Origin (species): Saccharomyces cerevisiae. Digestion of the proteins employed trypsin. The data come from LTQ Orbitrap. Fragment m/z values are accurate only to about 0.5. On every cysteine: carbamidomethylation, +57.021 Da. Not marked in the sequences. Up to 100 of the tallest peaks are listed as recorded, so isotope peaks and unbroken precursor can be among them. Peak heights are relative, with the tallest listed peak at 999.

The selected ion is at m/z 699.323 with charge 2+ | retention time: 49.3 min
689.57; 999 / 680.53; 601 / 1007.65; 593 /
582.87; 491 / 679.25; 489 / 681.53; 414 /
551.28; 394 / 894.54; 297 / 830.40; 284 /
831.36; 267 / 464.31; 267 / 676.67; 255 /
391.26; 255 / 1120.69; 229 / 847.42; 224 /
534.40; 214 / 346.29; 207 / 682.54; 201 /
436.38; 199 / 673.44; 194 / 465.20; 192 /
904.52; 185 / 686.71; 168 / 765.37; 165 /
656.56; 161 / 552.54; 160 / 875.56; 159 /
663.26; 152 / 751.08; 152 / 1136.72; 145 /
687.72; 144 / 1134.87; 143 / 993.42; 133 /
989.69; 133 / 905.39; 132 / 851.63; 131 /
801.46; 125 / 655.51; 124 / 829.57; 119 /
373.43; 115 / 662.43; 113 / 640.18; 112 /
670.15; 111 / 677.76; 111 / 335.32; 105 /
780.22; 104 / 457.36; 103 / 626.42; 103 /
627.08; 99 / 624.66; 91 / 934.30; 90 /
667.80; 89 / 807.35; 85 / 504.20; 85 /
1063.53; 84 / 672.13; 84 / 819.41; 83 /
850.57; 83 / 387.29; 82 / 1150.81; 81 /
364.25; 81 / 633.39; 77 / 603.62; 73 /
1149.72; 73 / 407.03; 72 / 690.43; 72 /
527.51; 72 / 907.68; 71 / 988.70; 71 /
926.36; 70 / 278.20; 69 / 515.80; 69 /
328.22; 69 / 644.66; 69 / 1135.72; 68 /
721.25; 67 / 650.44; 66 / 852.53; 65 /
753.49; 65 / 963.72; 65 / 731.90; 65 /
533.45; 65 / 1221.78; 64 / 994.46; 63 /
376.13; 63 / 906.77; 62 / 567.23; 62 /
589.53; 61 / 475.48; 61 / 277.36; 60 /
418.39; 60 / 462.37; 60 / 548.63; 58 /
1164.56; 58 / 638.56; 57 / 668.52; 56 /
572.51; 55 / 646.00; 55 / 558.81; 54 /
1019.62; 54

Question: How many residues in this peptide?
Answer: Peptide length = 11 residues.

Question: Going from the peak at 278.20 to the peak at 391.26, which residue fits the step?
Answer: Gap: 113.06 | Match: leucine or isoleucine (L/I) | Residue mass: 113.08

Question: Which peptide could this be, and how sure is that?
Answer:
1. NYIIEDVSECR (99%)

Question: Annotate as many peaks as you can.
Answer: 335.32: y2, 464.31: y3, 551.28: y4, 650.44: y5, 765.37: y6, 894.54: y7, 1007.65: y8, 1120.69: y9, 278.20: b2, 391.26: b3, 847.42: b7, 1063.53: b9, 829.57: b7-H2O, 830.40: b7-NH3, 504.20: b4 or y8^2+

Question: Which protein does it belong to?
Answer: RNA polymerase II-associated protein RBA50 (RBA50, Q04418), residues 281 to 291.

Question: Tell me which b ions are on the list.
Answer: b2, b3, b7 and b9.

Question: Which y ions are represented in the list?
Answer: y2, y3, y4, y5, y6, y7, y8 and y9.

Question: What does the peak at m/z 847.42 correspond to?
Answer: m/z 847.42 is b7: the first 7 residues (NYIIEDV), charge 1+.